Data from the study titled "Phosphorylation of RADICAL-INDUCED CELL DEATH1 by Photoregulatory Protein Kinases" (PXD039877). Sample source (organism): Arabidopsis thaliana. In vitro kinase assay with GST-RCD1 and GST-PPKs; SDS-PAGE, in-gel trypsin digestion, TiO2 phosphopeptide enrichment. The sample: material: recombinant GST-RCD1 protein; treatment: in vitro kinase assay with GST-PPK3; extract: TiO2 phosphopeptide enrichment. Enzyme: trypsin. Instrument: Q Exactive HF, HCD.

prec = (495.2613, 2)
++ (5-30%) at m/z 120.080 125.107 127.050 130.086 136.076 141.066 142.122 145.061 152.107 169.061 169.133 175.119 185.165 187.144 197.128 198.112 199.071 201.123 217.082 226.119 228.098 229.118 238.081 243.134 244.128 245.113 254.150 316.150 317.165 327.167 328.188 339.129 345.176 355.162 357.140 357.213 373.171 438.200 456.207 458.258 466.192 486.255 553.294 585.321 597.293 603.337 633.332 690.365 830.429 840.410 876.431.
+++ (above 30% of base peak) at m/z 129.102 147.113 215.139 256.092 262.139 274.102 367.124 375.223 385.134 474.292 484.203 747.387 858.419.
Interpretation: (+27.99)-LTGSEVLDK
Probability correct: 0.45
Could also be: LT(+27.99)GSEVLDK, probability 0.45
Precursor neutral mass: 988.508 Da
Annotation under the best match: y1-H2O (129.102) | y1-NH3 (130.086) | y1 (147.113) | a2 (215.139) | b2 (243.134) | y2-H2O (244.128) | y2-NH3 (245.113) | int(GSE-H2O) (256.092) | y2 (262.139) | int(GSE) (274.102) | int(SEV) (316.150) | int(VLD) (328.188) | y3-H2O (357.213) | int(GSEV) (373.171) | y3 (375.223) | y4 (474.292) | prec-H2O++ (486.255) | y5-H2O (585.321) | b6-H2O (597.293) | y5 (603.337) | y6 (690.365) | y7 (747.387) | y8-H2O (830.429)